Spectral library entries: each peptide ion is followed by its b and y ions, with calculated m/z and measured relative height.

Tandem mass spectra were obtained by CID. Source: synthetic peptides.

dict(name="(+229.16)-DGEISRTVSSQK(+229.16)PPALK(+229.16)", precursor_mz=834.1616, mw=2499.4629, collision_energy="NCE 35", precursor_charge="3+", peakList=[(329.228, 21, "y4++"), (345.197, 64, "b1"), (376.276, 255, "y1"), (377.755, 128, "y5++"), (402.219, 21, "b2"), (444.243, 21, "b6++"), (489.360, 128, "y2"), (494.767, 43, "b7++"), (531.261, 85, "b3"), (544.301, 64, "b8++"), (556.384, 106, "y6++"), (560.397, 64, "y3"), (587.817, 64, "b9++"), (620.413, 64, "y7++"), (631.333, 64, "b10++"), (644.345, 64, "b4"), (657.450, 361, "y4"), (663.929, 234, "y8++"), (695.362, 149, "b11++"), (707.445, 170, "y9++"), (731.377, 85, "b5"), (754.502, 999, "y5"), (756.979, 149, "y10++"), (807.503, 723, "y11++"), (873.991, 893, "b12++"), (885.554, 64, "y12++"), (887.478, 85, "b6"), (922.518, 85, "b13++"), (929.070, 64, "y13++"), (971.044, 43, "b14++"), (985.612, 255, "y14++"), (988.526, 43, "b7"), (1006.562, 106, "b15++"), (1050.133, 64, "y15++"), (1063.104, 213, "b16++"), (1078.644, 191, "y16++"), (1087.594, 43, "b8"), (1111.760, 64, "y6"), (1326.851, 43, "y8"), (1389.717, 64, "b11"), (1512.951, 64, "y10"), (1746.975, 64, "b12")])

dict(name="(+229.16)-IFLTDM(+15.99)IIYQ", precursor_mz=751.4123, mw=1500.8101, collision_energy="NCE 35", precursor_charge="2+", peakList=[(310.140, 509, "y2"), (343.254, 20, "b1"), (423.224, 70, "y3"), (490.323, 30, "b2"), (536.308, 20, "y4"), (603.407, 50, "b3"), (683.343, 20, "y5"), (704.454, 40, "b4"), (798.370, 20, "y6"), (819.481, 20, "b5"), (899.418, 30, "y7"), (966.517, 50, "b6"), (1012.502, 20, "y8"), (1079.601, 210, "b7"), (1159.570, 30, "y9"), (1192.685, 999, "b8"), (1355.748, 310, "b9")])

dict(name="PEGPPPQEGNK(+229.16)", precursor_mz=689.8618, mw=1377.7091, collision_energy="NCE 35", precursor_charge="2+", peakList=[(284.124, 10, "b3"), (376.276, 60, "y1"), (381.177, 30, "b4"), (402.724, 20, "y5++"), (451.251, 90, "y6++"), (478.230, 20, "b5"), (490.319, 40, "y2"), (499.777, 450, "y7++"), (547.340, 280, "y3"), (548.303, 999, "y8++"), (575.282, 10, "b6"), (576.814, 929, "y9++"), (641.335, 50, "y10++"), (676.383, 110, "y4"), (703.341, 20, "b7"), (804.441, 30, "y5"), (832.384, 60, "b8"), (901.494, 190, "y6"), (998.547, 230, "y7"), (1003.448, 20, "b10"), (1095.600, 20, "y8"), (1152.621, 30, "y9")])

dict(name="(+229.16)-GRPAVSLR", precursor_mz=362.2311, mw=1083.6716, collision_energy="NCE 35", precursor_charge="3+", peakList=[(175.119, 624, "y1"), (222.150, 999, "b2++"), (237.655, 42, "y4++"), (270.676, 83, "b3++"), (273.174, 250, "y5++"), (287.192, 83, "b1"), (288.203, 208, "y2"), (306.195, 125, "b4++"), (321.700, 416, "y6++"), (355.729, 500, "b5++"), (375.235, 666, "y3"), (399.245, 791, "b6++"), (399.751, 125, "y7++"), (443.293, 166, "b2"), (455.787, 708, "b7++"), (474.303, 458, "y4"), (545.341, 83, "y5"), (642.393, 333, "y6")])

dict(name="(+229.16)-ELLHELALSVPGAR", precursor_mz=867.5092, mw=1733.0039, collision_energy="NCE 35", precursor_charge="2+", peakList=[(303.178, 40, "y3"), (359.213, 589, "b1"), (385.730, 10, "y8++"), (400.230, 280, "y4"), (442.272, 40, "y9++"), (472.297, 480, "b2"), (499.299, 220, "y5"), (506.793, 50, "y10++"), (518.305, 170, "b7++"), (574.847, 70, "b8++"), (575.322, 150, "y11++"), (585.381, 659, "b3"), (586.331, 430, "y6"), (618.363, 20, "b9++"), (631.864, 100, "y12++"), (688.406, 160, "y13++"), (699.415, 589, "y7"), (716.424, 170, "b11++"), (722.440, 430, "b4"), (744.935, 250, "b12++"), (770.452, 579, "y8"), (780.453, 100, "b13++"), (851.482, 999, "b5"), (883.536, 579, "y9"), (964.567, 300, "b6"), (1012.579, 519, "y10"), (1035.604, 450, "b7"), (1148.688, 230, "b8"), (1149.637, 809, "y11"), (1235.720, 50, "b9"), (1262.722, 480, "y12"), (1334.788, 30, "b10"), (1375.806, 300, "y13"), (1488.862, 30, "b12"), (1559.899, 60, "b13")])

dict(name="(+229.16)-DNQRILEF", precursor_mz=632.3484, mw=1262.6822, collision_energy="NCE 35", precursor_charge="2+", peakList=[(295.129, 10, "y2"), (345.197, 230, "b1"), (372.204, 180, "b4++"), (408.213, 20, "y3"), (428.746, 70, "b5++"), (459.240, 50, "b2"), (460.253, 20, "y7++"), (485.288, 140, "b6++"), (549.809, 999, "b7++"), (587.299, 160, "b3"), (677.398, 20, "y5"), (743.400, 30, "b4"), (805.457, 30, "y6"), (856.484, 10, "b5"), (919.500, 260, "y7"), (969.568, 30, "b6"), (1098.610, 10, "b7")])

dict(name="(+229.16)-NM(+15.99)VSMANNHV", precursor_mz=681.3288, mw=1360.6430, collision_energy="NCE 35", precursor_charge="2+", peakList=[(255.145, 50, "y2"), (344.213, 50, "b1"), (369.188, 30, "y3"), (386.674, 30, "y7++"), (483.231, 40, "y4"), (491.249, 20, "b2"), (554.268, 100, "y5"), (590.317, 180, "b3"), (622.789, 999, "b9++"), (772.341, 40, "y7"), (808.389, 70, "b5"), (879.427, 60, "b6"), (993.469, 80, "b7"), (1107.512, 200, "b8")])

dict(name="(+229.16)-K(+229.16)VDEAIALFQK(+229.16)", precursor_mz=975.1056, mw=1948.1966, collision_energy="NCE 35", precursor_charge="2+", peakList=[(376.276, 370, "y1"), (501.305, 50, "b5++"), (504.334, 170, "y2"), (557.847, 50, "b6++"), (587.428, 310, "b1"), (593.366, 210, "b7++"), (649.908, 140, "b8++"), (651.403, 400, "y3"), (686.497, 110, "b2"), (723.442, 20, "b9++"), (764.487, 230, "y4"), (787.471, 40, "b10++"), (801.523, 999, "b3"), (835.524, 340, "y5"), (930.566, 240, "b4"), (948.608, 180, "y6"), (1001.603, 250, "b5"), (1019.645, 210, "y7"), (1114.687, 340, "b6"), (1148.688, 649, "y8"), (1185.724, 320, "b7"), (1263.715, 190, "y9"), (1298.808, 330, "b8"), (1362.783, 240, "y10"), (1445.877, 180, "b9"), (1573.935, 130, "b10")])

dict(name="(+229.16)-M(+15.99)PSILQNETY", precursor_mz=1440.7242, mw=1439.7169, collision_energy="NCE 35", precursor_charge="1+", peakList=[(561.290, 40, "b3"), (654.273, 30, "y5"), (674.374, 230, "b4"), (767.357, 30, "y6"), (787.459, 230, "b5"), (880.441, 10, "y7"), (915.517, 250, "b6"), (967.473, 10, "y8"), (1029.560, 230, "b7"), (1064.526, 999, "y9"), (1158.603, 529, "b8"), (1259.650, 559, "b9")])

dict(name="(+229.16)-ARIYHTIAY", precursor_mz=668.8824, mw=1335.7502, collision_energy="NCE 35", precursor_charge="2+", peakList=[(253.118, 10, "y2"), (301.207, 20, "b1"), (435.761, 120, "b5++"), (457.308, 30, "b2"), (486.285, 470, "b6++"), (542.827, 929, "b7++"), (570.393, 50, "b3"), (578.345, 999, "b8++"), (604.309, 30, "y5"), (733.456, 60, "b4"), (870.515, 80, "b5"), (971.562, 40, "b6"), (1084.646, 10, "b7")])

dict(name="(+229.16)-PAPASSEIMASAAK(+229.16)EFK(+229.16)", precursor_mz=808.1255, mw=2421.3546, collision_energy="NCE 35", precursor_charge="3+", peakList=[(327.223, 14, "b1"), (376.276, 376, "y1"), (398.260, 203, "b2"), (495.313, 43, "b3"), (505.326, 72, "y4++"), (523.344, 159, "y2"), (540.845, 58, "y5++"), (566.350, 72, "b4"), (576.363, 72, "y6++"), (619.879, 130, "y7++"), (652.387, 333, "y3"), (653.382, 174, "b5"), (655.398, 159, "y8++"), (720.918, 174, "y9++"), (740.414, 145, "b6"), (777.460, 376, "y10++"), (841.981, 87, "y11++"), (869.457, 246, "b7"), (885.497, 116, "y12++"), (885.995, 275, "b14++"), (929.013, 87, "y13++"), (950.516, 246, "b15++"), (964.532, 72, "y14++"), (982.541, 116, "b8"), (1009.645, 174, "y4"), (1013.058, 999, "y15++"), (1024.050, 203, "b16++"), (1048.577, 87, "y16++"), (1080.682, 145, "y5"), (1113.581, 72, "b9"), (1151.719, 58, "y6"), (1184.618, 43, "b10"), (1238.751, 130, "y7"), (1271.650, 43, "b11"), (1309.788, 58, "y8"), (1413.724, 29, "b13"), (1440.828, 87, "y9"), (1553.913, 14, "y10")])

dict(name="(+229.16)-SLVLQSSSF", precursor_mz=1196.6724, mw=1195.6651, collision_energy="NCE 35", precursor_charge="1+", peakList=[(430.286, 310, "b2"), (529.355, 669, "b3"), (555.241, 10, "y5"), (642.439, 639, "b4"), (668.325, 30, "y6"), (767.393, 10, "y7"), (770.497, 999, "b5"), (857.529, 539, "b6"), (880.477, 10, "y8"), (944.561, 460, "b7"), (1031.593, 709, "b8")])

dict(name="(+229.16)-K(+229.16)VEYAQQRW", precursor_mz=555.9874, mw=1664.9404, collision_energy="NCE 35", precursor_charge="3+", peakList=[(205.097, 118, "y1"), (294.218, 118, "b1++"), (343.752, 294, "b2++"), (408.273, 588, "b3++"), (489.257, 176, "y3"), (489.805, 294, "b4++"), (490.733, 118, "y7++"), (525.323, 588, "b5++"), (540.267, 999, "y8++"), (587.428, 59, "b1"), (589.353, 705, "b6++"), (617.315, 118, "y4"), (653.382, 588, "b7++"), (686.497, 118, "b2"), (688.353, 176, "y5"), (731.433, 353, "b8++"), (815.539, 59, "b3"), (851.416, 294, "y6"), (980.458, 118, "y7"), (1079.527, 118, "y8")])

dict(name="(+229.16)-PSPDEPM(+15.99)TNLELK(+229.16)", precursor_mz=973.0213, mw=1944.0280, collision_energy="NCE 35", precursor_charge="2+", peakList=[(376.276, 100, "y1"), (414.255, 100, "b2"), (489.360, 200, "y2"), (626.335, 999, "b4"), (755.377, 400, "b5"), (1190.665, 300, "y8"), (1319.708, 500, "y9"), (1456.683, 100, "b11"), (1531.787, 100, "y11")])